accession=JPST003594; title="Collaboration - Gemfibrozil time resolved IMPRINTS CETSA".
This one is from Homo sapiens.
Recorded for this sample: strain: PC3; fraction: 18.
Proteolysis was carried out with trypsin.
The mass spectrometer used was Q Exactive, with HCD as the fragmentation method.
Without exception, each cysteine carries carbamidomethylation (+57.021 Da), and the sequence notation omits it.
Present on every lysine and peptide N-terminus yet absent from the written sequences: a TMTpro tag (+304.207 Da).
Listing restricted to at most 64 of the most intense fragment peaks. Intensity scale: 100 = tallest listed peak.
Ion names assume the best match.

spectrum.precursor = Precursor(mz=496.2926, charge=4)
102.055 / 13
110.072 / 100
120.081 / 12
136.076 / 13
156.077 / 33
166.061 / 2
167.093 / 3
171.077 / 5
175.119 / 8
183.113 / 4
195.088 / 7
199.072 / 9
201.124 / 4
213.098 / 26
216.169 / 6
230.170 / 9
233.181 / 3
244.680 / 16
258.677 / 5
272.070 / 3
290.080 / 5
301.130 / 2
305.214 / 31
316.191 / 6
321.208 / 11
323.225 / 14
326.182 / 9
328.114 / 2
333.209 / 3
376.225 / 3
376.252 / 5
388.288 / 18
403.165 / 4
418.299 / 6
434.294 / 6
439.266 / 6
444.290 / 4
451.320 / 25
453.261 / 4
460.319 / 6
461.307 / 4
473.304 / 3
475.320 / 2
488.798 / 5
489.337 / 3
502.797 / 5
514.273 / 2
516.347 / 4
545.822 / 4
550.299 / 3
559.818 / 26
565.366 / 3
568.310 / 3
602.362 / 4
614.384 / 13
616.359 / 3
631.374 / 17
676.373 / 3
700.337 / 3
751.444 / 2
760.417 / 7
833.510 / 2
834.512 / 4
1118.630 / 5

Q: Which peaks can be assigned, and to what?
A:
451.320	y1
614.384	y2
751.444	y3
376.225	y3(2+)
453.261	b5(2+)
502.797	b6(2+)
1118.630	b7
559.818	b7(2+)
616.359	b8(2+)
434.294	y1-NH3
676.373	b9-NH3(2+)
110.072	imm(H)
136.076	imm(Y)
305.214	cleaved tag

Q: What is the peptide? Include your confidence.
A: RPYPSVNIHYK (secure)

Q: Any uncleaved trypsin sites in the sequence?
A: Missed cleavages: none.